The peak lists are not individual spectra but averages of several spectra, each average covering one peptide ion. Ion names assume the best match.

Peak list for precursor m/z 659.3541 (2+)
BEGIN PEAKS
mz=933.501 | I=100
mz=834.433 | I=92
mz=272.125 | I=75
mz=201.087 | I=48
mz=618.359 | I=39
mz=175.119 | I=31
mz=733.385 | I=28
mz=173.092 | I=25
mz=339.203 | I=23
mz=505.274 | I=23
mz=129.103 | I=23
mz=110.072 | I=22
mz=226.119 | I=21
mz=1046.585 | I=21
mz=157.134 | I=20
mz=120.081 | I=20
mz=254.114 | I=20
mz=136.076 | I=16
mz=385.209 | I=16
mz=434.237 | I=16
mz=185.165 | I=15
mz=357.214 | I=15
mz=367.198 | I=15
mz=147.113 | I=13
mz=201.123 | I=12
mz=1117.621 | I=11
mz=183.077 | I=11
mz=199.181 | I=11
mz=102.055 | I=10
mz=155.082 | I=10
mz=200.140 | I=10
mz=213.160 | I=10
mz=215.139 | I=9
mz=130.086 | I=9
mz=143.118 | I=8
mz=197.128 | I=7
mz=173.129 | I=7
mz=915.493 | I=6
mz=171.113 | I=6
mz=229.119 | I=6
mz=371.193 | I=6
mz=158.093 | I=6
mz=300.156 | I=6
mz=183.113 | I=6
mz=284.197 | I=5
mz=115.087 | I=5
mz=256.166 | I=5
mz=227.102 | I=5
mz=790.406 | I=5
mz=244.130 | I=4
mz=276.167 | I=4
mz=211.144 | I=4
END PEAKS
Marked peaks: y1 +R 175.12 | y2 +T 276.17 | y4 +GT 434.24 | y5 +A 505.27 | y6 +I 618.36 | y7 +D 733.39 | y7^2 367.20 | y8 +T 834.43 | y9 +V 933.50 | y10 +I 1046.59 | y11 +A 1117.62 | b2 +EA 201.09 | b3 +A 272.13 | b4 +I 385.21 | y1-17 158.09 | y9-18 915.49 | b2-18 183.08 | b3-18 254.11 | a1 102.06 | a2 173.09 | a3 244.13 | a4 357.21 | internal VT-28 173.13 | internal VT-18 183.11 | internal IV-28 185.17 | internal VT 201.12 | internal IV 213.16 | internal DI 229.12 | internal AAI 256.17 | internal AIV 284.20 | internal DIA 300.16
Candidates:
* EAAIVTDIAGTTR (confidence 99%)
Formula: C55H96N16O21
Monoisotopic mass: 1316.6936 Da
Backbone bonds with an ion: 10 of 12
Organism: Escherichia coli
Residues whose order the peaks leave open: E1-A2, G10-T11

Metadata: This sample is of Escherichia coli origin. Fragmentation | HCD.